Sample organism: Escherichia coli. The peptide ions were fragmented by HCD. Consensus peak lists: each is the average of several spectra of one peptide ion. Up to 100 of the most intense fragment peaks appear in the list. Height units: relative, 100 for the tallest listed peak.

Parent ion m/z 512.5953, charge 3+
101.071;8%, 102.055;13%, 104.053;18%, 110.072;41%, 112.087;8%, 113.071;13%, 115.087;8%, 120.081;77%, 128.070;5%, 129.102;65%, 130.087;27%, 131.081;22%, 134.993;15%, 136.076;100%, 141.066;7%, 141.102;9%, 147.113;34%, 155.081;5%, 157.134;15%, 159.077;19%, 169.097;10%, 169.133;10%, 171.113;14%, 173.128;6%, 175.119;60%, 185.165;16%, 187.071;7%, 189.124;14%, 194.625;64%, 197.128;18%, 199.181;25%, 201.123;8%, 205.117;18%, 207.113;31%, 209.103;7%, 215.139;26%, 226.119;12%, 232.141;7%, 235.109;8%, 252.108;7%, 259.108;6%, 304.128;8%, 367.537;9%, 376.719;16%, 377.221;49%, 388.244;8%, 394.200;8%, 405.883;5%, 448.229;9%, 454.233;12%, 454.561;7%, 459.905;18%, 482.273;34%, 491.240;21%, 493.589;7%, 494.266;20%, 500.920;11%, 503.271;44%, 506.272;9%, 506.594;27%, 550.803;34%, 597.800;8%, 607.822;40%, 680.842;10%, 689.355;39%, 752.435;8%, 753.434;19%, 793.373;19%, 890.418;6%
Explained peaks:
m/z 110.072: immonium H
m/z 112.087: immonium R-NH3
m/z 131.081: a2
m/z 136.076: immonium Y
m/z 141.066: b2-H2O
m/z 159.077: b2
m/z 175.119: y1
m/z 194.625: y3++
m/z 209.103: int HA
m/z 252.108: int NH
m/z 304.128: b3-H2O
m/z 388.244: y3
m/z 459.905: y11+++
m/z 482.273: y8++
m/z 493.589: y12+++
m/z 503.271: y4
m/z 506.594: precursor-H2O+++
m/z 550.803: y9++
m/z 607.822: y10++
m/z 680.842: y11-NH3++
m/z 689.355: y11++
Assignment: GTYNHALYLDGRR (confidence 99%)
Elemental formula: C67H102N22O20
Theoretical neutral mass: 1534.7641 Da
Matched intensity: 43%
Bond coverage: 8 of 12
Order taken from the database: A6-L9, G11-R12